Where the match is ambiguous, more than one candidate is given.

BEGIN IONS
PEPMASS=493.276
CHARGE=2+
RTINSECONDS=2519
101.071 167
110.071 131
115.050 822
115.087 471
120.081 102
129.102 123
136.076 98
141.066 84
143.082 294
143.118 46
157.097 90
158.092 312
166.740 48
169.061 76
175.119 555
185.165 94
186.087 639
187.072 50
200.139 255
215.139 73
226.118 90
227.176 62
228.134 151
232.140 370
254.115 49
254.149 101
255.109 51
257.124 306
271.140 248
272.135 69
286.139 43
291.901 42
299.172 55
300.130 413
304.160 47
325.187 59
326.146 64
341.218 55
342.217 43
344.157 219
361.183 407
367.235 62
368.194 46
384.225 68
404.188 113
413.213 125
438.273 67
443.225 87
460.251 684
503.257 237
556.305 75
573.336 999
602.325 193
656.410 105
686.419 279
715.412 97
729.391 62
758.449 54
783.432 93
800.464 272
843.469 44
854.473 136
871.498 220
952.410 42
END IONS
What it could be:
- [+43.0058]-AANILVGER 99%
Monoisotopic mass: 984.5352 Da
Explained intensity: 64%
Peak annotations: b1+ = 115.050 | int VG-CO = 129.102 | int VG = 157.097 | a2+ = 158.092 | int GE-H2O = 169.061 | y1+ = 175.119 | b2+ = 186.087 | int GE = 187.072 | int NI-CO = 200.139 | int IL = 227.176 | int NI = 228.134 | a3+ = 272.135 | int VGE = 286.139 | int ANI = 299.172 | b3+ = 300.130 | y2+ = 304.160 | int NIL = 341.218 | y3-NH3+ = 344.157 | y3+ = 361.183 | b4+ = 413.213 | y4-NH3+ = 443.225 | y4+ = 460.251 | y5-NH3+ = 556.305 | y5+ = 573.336 | y6+ = 686.419 | y7-NH3+ = 783.432 | y7+ = 800.464 | y8-NH3+ = 854.473 | y8+ = 871.498

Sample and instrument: Material from Homo sapiens was analysed. Recorded for this sample: clinical group: histologically normal; time: adult; material: monocytes; extract: basic reversed-phase peptide fractionation; method: basic reversed-phase fractionation, LTQ Orbitrap Velos; fraction: 06. Protease used: trypsin. The method of fragmentation was HCD.